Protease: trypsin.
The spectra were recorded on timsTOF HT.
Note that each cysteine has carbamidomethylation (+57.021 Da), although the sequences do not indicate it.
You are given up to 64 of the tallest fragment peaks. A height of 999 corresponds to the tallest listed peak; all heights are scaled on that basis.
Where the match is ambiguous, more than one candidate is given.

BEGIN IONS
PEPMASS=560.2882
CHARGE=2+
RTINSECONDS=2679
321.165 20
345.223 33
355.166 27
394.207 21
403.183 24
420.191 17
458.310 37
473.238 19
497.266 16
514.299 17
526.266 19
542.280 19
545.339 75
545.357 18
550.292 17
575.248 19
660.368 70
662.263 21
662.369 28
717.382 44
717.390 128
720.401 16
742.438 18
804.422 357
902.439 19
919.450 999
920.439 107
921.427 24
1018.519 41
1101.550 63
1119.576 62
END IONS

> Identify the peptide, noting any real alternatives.
TVDSGDSLLGR
ID confidence: 99%
Other contenders: -

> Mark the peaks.
- y9, 919.450
- y8, 804.422
- y7, 717.390
- y5, 545.339
- y6, 660.368
- y10, 1018.519
- y4, 458.310
- y3, 345.223
- b4, 403.183
- b7, 662.263

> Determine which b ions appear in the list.
b4 and b7.

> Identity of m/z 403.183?
mz=403.183; ion=b4; description=the first 4 residues (TVDS), charge 1+